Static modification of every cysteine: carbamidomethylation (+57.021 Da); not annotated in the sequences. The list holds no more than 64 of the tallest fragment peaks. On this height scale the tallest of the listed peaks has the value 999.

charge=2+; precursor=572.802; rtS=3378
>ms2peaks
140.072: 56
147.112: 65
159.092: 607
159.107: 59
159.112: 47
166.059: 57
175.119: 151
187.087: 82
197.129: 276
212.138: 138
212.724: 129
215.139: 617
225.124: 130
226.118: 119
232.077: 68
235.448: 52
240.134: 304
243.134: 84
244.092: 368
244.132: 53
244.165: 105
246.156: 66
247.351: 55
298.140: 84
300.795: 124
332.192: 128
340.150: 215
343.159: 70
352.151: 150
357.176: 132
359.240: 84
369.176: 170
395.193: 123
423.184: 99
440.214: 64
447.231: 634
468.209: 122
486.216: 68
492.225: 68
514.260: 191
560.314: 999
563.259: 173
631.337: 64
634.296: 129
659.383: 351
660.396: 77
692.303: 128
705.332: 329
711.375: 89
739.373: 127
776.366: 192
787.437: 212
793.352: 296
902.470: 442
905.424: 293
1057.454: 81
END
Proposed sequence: EIDQVIGSQR (confidence 99%)
Elemental formula: C47H81N15O18
Matched intensity: 41%
Backbone bonds with an ion: 6 of 9
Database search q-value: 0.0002
Measured neutral mass: 1143.589 Da
Matched peaks: 560.314 y5; 447.231 y4; 215.139 a2; 902.470 y8; 659.383 y6; 340.150 b3-H2O; 787.437 y7; 175.119 y1; 357.176 internal IDQ; 225.124 b2-H2O; 468.209 b4-H2O; 243.134 b2; 343.159 internal DQV; 486.216 b4

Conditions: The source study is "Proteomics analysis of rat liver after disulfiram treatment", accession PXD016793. The analysed material came from Rattus norvegicus. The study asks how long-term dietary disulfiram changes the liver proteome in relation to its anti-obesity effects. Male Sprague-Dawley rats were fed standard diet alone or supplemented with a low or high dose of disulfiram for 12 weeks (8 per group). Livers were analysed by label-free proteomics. Recorded for this sample: strain: Sprague-Dawley; material: liver; treatment: disulfiram; dose: 100 mg/kg body weight; medium: standard diet; time: 12 weeks. Peptides were generated by digestion with trypsin. For these measurements the instrument was Q Exactive and fragmentation was done by HCD.